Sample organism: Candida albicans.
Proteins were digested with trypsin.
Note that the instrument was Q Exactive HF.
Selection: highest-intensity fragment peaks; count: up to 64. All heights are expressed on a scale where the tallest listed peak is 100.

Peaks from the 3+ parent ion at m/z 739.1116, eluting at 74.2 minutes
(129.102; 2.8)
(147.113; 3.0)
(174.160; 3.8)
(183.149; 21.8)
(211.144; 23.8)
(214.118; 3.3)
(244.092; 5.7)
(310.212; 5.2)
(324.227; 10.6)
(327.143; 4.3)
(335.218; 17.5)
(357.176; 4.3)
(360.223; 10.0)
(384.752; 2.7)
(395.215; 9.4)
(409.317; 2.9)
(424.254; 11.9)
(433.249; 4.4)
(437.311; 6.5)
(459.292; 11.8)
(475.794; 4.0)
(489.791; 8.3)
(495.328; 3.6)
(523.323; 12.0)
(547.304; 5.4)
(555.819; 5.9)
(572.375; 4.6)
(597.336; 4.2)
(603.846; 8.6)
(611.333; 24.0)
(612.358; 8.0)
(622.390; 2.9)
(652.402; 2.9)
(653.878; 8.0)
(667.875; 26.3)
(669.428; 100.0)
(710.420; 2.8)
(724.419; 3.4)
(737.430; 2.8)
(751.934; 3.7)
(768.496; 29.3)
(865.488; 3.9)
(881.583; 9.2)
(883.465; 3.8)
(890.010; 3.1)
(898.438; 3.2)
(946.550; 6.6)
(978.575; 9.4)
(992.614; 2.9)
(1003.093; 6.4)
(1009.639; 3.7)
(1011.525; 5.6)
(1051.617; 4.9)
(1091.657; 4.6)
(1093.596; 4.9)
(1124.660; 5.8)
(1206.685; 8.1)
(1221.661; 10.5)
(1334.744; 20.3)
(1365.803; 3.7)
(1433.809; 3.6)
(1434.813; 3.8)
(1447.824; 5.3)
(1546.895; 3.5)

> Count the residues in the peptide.
It has 20 residues.

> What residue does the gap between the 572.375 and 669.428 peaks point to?
Peak-to-peak difference 97.053; matches proline (P), residue mass 97.053.

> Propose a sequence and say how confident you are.
IPILIYHGAIDQIVPIVNVK 99%

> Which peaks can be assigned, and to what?
y1-18 129.102
y1 147.113
a2 183.149
b2 211.144
VN internal 214.118
DQ internal 244.092
IVP internal 310.212
b3 324.227
y6^2 335.218
IDQ internal 357.176
y3 360.223
y7^2 384.752
a4 409.317
PIVN internal 424.254
b4 437.311
y4 459.292
b9^2 489.791
PIVNV internal 523.323
y5 572.375
b11^2 603.846
y6-17 652.402
b12^2 667.875
y6 669.428
b13^2 724.419
PILIYH internal 737.430
y14^2 751.934
y7 768.496
y8 881.583
y16^2 890.010
y17^2 946.550
b9 978.575
y9-17 992.614
y18^2 1003.093
y9 1009.639
y19^2 1051.617
b10 1091.657
y10 1124.660
b11 1206.685
b12 1334.744
y13 1365.803
b13 1447.824
b14 1546.895

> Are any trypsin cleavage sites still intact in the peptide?
It has none.

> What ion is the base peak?
That's y6 at m/z 669.428, in other words the last 6 residues (PIVNVK), charge 1+.

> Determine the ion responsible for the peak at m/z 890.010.
The ion y16^2 gives the peak at m/z 890.010; it corresponds to the last 16 residues (IYHGAIDQIVPIVNVK), charge 2+.